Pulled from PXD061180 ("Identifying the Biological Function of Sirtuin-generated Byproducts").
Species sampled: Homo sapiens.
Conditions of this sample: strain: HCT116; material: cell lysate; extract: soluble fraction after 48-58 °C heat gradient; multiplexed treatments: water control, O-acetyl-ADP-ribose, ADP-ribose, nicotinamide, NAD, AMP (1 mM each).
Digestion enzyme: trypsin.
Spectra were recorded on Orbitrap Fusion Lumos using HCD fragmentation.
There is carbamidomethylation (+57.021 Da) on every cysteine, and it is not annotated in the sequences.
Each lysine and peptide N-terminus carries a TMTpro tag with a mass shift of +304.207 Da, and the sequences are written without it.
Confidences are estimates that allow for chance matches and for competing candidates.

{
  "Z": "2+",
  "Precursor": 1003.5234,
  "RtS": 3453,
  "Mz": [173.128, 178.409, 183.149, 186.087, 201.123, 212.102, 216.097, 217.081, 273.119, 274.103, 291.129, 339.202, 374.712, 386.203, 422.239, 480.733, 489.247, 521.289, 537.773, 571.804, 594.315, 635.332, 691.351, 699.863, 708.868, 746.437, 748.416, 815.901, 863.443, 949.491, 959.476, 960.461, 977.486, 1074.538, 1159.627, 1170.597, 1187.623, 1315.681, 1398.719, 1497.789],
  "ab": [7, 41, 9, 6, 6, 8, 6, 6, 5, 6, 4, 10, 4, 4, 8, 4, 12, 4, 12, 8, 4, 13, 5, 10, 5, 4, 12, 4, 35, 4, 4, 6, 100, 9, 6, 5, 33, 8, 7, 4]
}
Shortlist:
1) SENLDNPIQTVSLGQS | very high, 99%
Modified residues: only the fixed ones; Chemical formula: C78[13C]7H141N21[15N]2O32; Calculated mass: 2005.0289 Da; Mass error: +1.7 ppm; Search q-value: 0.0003; Observed mass: 2005.032 Da; Stretches of unproven order: S1-E2, T10-L13, G14-S16
Peak assignments:
977.49	b6
863.44	b5
1187.62	b8
635.33	b3
748.42	b4
339.20	int PIQ
1074.54	b7
1315.68	b9
212.10	int NP
173.13	int TV-CO
1398.72	b10-H2O
1159.63	a8
217.08	y2-NH3
960.46	b6-NH3
186.09	int GQ
201.12	int TV
216.10	y2-H2O
274.10	y3-NH3
273.12	y3-H2O
1170.60	b8-NH3
521.29	b2
1497.79	b11-H2O
949.49	a6
291.13	y3
386.20	y4-H2O
959.48	b6-H2O